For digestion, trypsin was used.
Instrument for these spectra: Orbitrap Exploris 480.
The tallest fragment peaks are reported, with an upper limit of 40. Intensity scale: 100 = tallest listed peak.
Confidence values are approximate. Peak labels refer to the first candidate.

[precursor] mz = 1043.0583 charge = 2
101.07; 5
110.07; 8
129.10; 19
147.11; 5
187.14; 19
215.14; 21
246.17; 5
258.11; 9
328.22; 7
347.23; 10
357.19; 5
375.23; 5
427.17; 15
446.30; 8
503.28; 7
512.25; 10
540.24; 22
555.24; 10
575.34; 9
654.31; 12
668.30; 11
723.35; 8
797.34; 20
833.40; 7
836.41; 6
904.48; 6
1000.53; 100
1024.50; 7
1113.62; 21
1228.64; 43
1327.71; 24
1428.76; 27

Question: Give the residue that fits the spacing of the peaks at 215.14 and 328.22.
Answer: The residue matching the gap of 113.08 is leucine or isoleucine (L/I), residue mass 113.08.

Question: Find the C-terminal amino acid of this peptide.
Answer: It is lysine (K).

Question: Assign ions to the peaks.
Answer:
101.07,imm(Q)
147.11,y1
215.14,b2
328.22,b3
347.23,y3
555.24,int. PDNVE
575.34,y5
654.31,int. PDNVEV
1000.53,y9
1113.62,y10
1228.64,y11
1327.71,y12
1428.76,y13

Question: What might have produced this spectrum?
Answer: TILSNQTVDIPDNVEVSLK
Certainty: 99%

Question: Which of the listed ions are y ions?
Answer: y1, y3, y5, y9, y10, y11, y12 and y13.

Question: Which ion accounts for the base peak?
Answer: The ion observed at m/z 1000.53 is y9. It represents the last 9 residues (PDNVEVSLK), charge 1+.

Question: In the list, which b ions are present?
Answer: b2 and b3.